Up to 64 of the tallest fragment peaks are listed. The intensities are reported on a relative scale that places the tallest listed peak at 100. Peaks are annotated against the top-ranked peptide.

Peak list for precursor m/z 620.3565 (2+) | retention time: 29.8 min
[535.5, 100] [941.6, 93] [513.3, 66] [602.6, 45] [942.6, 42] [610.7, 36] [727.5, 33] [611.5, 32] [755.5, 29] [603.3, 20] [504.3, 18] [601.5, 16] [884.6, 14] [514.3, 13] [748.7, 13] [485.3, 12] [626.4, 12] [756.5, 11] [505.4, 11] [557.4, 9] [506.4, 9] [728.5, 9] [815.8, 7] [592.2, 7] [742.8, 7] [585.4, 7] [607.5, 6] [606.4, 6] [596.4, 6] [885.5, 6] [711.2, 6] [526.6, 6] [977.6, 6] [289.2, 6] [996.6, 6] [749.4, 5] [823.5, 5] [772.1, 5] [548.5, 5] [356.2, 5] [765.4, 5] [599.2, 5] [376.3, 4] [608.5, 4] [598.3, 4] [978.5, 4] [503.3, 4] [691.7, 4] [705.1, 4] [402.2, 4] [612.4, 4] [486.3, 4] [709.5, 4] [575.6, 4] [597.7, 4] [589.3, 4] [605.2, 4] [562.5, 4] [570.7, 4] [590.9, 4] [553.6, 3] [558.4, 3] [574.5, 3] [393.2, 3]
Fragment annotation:
y5 513.3
y6 626.4
y7 755.5
y8 884.6
y9 941.6
y10++ 535.5
b4 356.2
b5 485.3
b7 727.5
b6-H2O 596.4
b10-NH3 977.6
b5 13C 486.3
y5 13C 514.3
b7 13C 728.5
y7 13C 756.5
y8 13C 885.5
y9 13C 942.6
b10-NH3 13C 978.5
Best candidate: GLKGEEIPLGAR, probability 99%
Mods: none | Elemental formula: C54H94N16O17 | Theoretical neutral mass: 1238.6983 Da | Precursor mass error: +0.1 ppm | Bond coverage: 6 of 11 | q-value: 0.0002 | Precursor neutral mass: 1238.698 Da | Stretches of unproven order: G1-L2, P8-R12

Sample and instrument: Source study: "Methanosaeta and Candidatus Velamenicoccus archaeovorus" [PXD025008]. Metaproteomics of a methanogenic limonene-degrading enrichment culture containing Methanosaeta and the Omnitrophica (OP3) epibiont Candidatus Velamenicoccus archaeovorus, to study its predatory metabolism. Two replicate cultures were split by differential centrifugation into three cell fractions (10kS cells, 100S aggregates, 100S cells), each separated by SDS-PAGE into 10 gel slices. Recorded for this sample: run type: fraction series; organism: Methanosaeta and Candidatus Velamenicoccus archaeovorus (enrichment culture); material: cells; medium: methanogenic medium with limonene as carbon source; extract: 10 000 S pellet (10kS cells); fraction: gel slice 02. The proteins had been digested by trypsin. Spectra were recorded on LTQ Orbitrap Velos using CID fragmentation. MS2 resolution: low (0.5 m/z tolerance).